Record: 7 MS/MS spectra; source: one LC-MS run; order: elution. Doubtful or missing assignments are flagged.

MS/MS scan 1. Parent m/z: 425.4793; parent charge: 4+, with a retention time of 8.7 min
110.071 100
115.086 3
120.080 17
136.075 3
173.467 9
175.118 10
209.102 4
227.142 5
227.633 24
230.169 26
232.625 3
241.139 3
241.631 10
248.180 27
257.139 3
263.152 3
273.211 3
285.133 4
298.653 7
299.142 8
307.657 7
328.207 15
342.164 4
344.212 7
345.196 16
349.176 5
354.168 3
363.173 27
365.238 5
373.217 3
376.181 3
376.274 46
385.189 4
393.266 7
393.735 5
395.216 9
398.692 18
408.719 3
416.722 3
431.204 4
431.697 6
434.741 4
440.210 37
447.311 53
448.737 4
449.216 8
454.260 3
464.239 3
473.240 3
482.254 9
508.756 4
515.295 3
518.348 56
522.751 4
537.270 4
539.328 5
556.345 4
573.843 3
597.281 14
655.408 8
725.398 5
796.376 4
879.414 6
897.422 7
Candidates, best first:
#1 (+229.16)-N(+0.98)HDQATFHAAK(+229.16), probability 99%
Precursor mass error: -0.6 ppm; Bond coverage: 10 of 10; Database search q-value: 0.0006; Source protein: C2H2-type domain-containing protein (CTHT_0063690, G0SEG7)
Ion assignments:
110.071	Imm-H
120.080	Imm-F
209.102	internal HA
230.169	tag ion
232.625	b2-H2O++
241.631	b2++
257.139	internal FH-CO
285.133	internal FH
299.142	b3++
328.207	y4++
345.196	b1+
354.168	b4-H2O++
363.173	b4++
376.274	y1+
398.692	b5++
440.210	b6-H2O++
447.311	y2+
449.216	b6++
454.260	a2+
464.239	b2-H2O+
482.254	b2+
518.348	y3+
522.751	b7++
597.281	b3+
655.408	y4+
796.376	b5+
879.414	b6-H2O+
897.422	b6+

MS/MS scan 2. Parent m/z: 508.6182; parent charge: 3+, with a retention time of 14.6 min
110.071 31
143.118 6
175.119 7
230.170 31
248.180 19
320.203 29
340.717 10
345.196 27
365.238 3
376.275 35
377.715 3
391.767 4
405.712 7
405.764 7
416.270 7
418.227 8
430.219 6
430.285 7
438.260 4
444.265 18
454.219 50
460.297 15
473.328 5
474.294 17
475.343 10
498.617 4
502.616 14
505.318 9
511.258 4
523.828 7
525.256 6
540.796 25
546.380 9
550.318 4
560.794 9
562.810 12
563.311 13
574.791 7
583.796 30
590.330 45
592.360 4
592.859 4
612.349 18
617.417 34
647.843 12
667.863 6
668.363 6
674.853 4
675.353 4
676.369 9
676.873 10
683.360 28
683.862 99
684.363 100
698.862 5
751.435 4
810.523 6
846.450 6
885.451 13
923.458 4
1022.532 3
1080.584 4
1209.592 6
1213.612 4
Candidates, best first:
#1 (+229.16)-DVPAASDAAVK(+229.16) + a sodium ion in place of a proton (+21.982 Da) (site open), probability 90%
Source protein: Cytochrome b-c1 complex subunit 2, mitochondrial (CTHT_0007240, G0RYM7)
Ion assignments:
230.170	tag ion
345.196	b1+
376.275	y1+
377.715	y5++
416.270	a2+
444.265	b2+
475.343	y2+
502.616	precursor-H2O+++
540.796	y9++
546.380	y3+
590.330	y10++
612.349	b4+
617.417	y4+
1080.584	y9+

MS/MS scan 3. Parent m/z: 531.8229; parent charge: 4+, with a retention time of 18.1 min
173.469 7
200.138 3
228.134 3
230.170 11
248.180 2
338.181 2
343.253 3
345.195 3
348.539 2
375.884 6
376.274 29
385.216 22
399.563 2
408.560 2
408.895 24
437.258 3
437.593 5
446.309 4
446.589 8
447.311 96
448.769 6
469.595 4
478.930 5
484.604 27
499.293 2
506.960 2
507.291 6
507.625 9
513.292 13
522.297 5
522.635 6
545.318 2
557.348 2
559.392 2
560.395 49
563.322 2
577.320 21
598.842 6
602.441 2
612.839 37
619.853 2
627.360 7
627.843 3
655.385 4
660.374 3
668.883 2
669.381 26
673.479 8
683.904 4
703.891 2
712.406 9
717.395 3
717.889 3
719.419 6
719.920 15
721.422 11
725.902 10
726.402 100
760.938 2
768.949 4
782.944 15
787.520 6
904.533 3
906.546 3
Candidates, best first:
#1 (+229.16)-DK(+229.16)H(+57.02)EQALNILAK(+229.16), probability 70%
#2 anything else, probability 30%
Ion assignments:
200.138	internal LN-CO
228.134	internal LN
230.170	tag ion
345.195	b1+
376.274	y1+
385.216	b5+++
408.895	b6+++
446.589	b7+++
447.311	y2+
448.769	b3++
484.604	b8+++
513.292	b4++
522.297	b9+++
522.635	b9+++ isotope
560.395	y3+
577.320	b5++
612.839	b6++
660.374	b7-H2O++
669.381	b7++
673.479	y4+
717.395	b8-H2O++
717.889	b8-NH3++
726.402	b8++
782.944	b9++
787.520	y5+

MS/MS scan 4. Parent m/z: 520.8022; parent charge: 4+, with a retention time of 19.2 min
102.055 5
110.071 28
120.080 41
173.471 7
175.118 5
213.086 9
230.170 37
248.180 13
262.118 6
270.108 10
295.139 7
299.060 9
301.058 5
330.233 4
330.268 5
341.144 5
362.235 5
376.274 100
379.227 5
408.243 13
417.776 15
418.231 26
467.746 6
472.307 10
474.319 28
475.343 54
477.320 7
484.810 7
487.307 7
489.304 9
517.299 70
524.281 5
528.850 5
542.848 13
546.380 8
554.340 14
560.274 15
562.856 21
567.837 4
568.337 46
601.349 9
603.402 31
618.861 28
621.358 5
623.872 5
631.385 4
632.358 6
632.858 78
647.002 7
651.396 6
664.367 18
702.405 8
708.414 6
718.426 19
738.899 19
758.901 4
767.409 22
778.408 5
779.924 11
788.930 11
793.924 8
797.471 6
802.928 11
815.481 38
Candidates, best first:
#1 (+229.16)-GMVFNK(+229.16)EPDGAVK(+229.16) as its M+1 isotope, probability 99%
Bond coverage: 11 of 12; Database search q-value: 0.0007; Source protein: T-complex protein 1 subunit theta-like protein (CTHT_0026160, G0S6B5)
Ion assignments:
102.055	Imm-E
120.080	Imm-F
213.086	internal PD
230.170	tag ion
262.118	internal FN
270.108	internal PDG
341.144	internal PDGA
376.274	y1+
408.243	y6++
418.231	b2+
472.307	internal NK(+229.16)
475.343	y2+
487.307	internal K(+229.16)E
489.304	a3+
517.299	b3+
546.380	y3+
568.337	b6++
601.349	internal NK(+229.16)E
603.402	y4+
632.858	b7++
651.396	y8++
664.367	b4+
708.414	y9++
718.426	y5+
738.899	b9++
758.901	b10-NH3++
767.409	b10++
778.408	b5+
793.924	b11-H2O++
797.471	y6-H2O+
802.928	b11++
815.481	y6+

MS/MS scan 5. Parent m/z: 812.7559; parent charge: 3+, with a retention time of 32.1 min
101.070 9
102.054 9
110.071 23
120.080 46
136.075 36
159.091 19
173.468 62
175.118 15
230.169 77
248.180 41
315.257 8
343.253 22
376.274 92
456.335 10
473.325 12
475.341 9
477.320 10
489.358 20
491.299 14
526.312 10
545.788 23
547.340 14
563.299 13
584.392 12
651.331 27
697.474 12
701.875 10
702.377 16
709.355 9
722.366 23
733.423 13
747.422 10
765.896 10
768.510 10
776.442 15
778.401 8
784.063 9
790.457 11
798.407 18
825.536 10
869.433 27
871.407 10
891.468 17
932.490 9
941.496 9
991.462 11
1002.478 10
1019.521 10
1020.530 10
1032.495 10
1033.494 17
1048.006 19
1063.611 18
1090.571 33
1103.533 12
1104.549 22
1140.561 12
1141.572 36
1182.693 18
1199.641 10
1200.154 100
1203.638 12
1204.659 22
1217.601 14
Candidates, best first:
#1 (+229.16)-LGFTQDQAIQAYFAC(+57.02)DK(+229.16) as its M+2 isotope, probability 99%
Bond coverage: 14 of 16; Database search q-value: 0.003; Source protein: UV excision repair protein RAD23 (CTHT_0025730, G0S673)
Ion assignments:
101.070	Imm-Q
120.080	Imm-F
136.075	Imm-Y
230.169	tag ion
315.257	a1+
343.253	b1+
376.274	y1+
491.299	y2+
547.340	b3+
651.331	y3+
722.366	y4+
776.442	b5+
869.433	y5+
891.468	b6+
1019.521	b7+
1020.530	b7+ isotope
1032.495	y6+
1033.494	y6+ isotope
1090.571	b8+
1103.533	y7+
1203.638	b9+

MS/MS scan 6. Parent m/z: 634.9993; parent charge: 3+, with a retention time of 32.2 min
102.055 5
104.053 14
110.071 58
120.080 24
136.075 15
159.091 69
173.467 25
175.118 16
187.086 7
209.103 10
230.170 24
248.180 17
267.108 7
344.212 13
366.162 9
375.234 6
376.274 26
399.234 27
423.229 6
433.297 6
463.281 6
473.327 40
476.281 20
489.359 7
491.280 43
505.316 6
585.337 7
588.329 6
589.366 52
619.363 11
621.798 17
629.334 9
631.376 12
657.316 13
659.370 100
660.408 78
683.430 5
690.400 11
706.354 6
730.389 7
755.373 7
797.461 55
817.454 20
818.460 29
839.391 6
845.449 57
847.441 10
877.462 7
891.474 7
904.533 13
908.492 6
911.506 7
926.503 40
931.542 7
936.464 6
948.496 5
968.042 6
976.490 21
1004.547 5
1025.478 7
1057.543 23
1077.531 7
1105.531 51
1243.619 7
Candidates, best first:
#1 (+229.16)-NFPAWMEHALTLSR as its M+1 isotope, probability 99%
Bond coverage: 12 of 13; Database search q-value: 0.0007; Source protein: Uncharacterized protein (CTHT_0033450, G0S5S5)
Ion assignments:
102.055	Imm-E
104.053	Imm-M
110.071	Imm-H
120.080	Imm-F
159.091	Imm-W
175.118	y1+
209.103	internal HA
230.170	tag ion
267.108	internal EH
344.212	b1+
375.234	y3+
399.234	y7++
463.281	a2+
476.281	y4+
491.280	b2+
588.329	b3+
589.366	y5+
621.798	b8++
631.376	a4+
657.316	b9++
659.370	b4+
660.408	y6+
706.354	y12++
755.373	b11-H2O++
797.461	y7+
817.454	a5+
818.460	a5+ isotope
845.449	b5+
908.492	y8-H2O+
926.503	y8+
948.496	a6+
976.490	b6+
1057.543	y9+
1077.531	a7+
1105.531	b7+
1243.619	y10+

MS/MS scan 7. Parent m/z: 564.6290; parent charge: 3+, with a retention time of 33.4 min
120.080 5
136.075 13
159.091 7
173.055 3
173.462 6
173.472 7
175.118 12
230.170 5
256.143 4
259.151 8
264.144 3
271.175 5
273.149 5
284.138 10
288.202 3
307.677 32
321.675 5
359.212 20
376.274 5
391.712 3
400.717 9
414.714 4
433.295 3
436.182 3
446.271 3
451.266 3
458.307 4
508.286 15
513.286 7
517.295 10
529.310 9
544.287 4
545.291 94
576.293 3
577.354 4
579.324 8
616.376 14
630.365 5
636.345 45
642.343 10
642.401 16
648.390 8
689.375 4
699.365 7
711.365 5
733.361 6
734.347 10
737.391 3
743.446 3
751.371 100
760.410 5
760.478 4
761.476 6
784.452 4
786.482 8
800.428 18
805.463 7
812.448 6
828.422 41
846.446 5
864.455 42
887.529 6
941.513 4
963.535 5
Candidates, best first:
#1 (+229.16)-EWPWLN(+0.98)GAGYLR, probability 99%
Precursor mass error: -1.1 ppm; Bond coverage: 11 of 11; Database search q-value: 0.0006; Source protein: 3-isopropylmalate dehydratase (CTHT_0030240, G0S3Q4)
Ion assignments:
136.075	Imm-Y
159.091	Imm-W
173.055	internal N(+0.98)G
175.118	y1+
230.170	tag ion
256.143	internal WP-CO
271.175	y2-NH3+
284.138	internal WP
288.202	y2+
359.212	b1+
451.266	y3+
508.286	y4+
517.295	a2+
545.291	b2+
579.324	y5+
636.345	y6+
642.343	b3+
734.347	y7-NH3+
751.371	y7+
800.428	a4+
828.422	b4+
864.455	y8+
941.513	b5+

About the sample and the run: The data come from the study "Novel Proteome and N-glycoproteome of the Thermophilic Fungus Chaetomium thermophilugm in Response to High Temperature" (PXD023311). Sample origin: Thermochaetoides thermophila. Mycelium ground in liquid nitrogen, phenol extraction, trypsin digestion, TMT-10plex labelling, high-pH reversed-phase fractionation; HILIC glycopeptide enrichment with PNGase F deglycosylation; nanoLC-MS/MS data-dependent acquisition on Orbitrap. The sample: strain: CGMCC 3.17990; material: mycelium; medium: CCM medium; time: 3 days growth; temperature: 30, 50 and 55 °C mixed in one TMT set; fraction: 10. Enzyme used for proteolysis: trypsin. Measured on Q Exactive Plus (HCD).